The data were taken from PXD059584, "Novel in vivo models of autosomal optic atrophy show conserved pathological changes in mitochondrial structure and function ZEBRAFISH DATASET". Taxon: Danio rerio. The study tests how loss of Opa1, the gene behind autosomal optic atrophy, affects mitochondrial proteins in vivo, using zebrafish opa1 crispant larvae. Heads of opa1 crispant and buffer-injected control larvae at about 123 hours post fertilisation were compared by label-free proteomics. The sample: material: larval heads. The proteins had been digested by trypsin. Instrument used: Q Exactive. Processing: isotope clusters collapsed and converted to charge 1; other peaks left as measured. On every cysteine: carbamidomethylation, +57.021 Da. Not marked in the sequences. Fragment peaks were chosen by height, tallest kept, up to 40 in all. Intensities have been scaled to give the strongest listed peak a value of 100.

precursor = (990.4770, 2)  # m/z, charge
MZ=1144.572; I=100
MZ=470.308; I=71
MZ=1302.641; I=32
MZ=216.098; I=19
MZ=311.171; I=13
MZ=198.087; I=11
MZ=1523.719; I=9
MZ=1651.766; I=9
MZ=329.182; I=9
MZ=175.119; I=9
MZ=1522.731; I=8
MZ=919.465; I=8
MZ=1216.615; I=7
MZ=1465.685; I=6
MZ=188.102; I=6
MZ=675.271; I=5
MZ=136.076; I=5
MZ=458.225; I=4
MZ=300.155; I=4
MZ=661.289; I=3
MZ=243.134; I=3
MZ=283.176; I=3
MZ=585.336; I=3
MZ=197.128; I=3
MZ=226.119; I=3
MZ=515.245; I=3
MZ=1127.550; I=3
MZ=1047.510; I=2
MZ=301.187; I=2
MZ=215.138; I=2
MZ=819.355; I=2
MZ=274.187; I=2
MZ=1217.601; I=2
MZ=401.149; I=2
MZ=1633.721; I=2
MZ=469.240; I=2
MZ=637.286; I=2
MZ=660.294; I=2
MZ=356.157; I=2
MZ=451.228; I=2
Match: NTIEGYSAPQGNYDPVVR
ID confidence: 99%
Alternatives: none
Precursor mass error: +0.5 ppm
Explained intensity: 88%
Bonds covered: 11 of 17
Protein match: 5,6-dihydroxyindole-2-carboxylic acid oxidase (tyrp1b, Q6DGE4)
Protein positions: 347-364
Precursor neutral mass: 1978.939 Da
Order not fixed by the main ion series: N1-T2, S7-A8, P9-Q10, G11-Y13, P15-V16
Fragment matches: 175.119 -> y1; 274.187 -> y2; 470.308 -> y4; 585.336 -> y5; 919.465 -> y8; 1144.572 -> y10; 1302.641 -> y12; 1522.731 -> y14; 1651.766 -> y15; 216.098 -> b2; 329.182 -> b3; 458.225 -> b4; 515.245 -> b5; 1127.550 -> y10-NH3; 198.087 -> b2-H2O; 311.171 -> b3-H2O; 660.294 -> b6-H2O; 819.355 -> b8-NH3; 188.102 -> a2; 301.187 -> a3; 197.128 -> int. PV; 215.138 -> int. TI; 226.119 -> int. PQ; 243.134 -> int. IE; 300.155 -> int. IEG; 675.271 -> int. PQGNYD; 136.076 -> imm. Y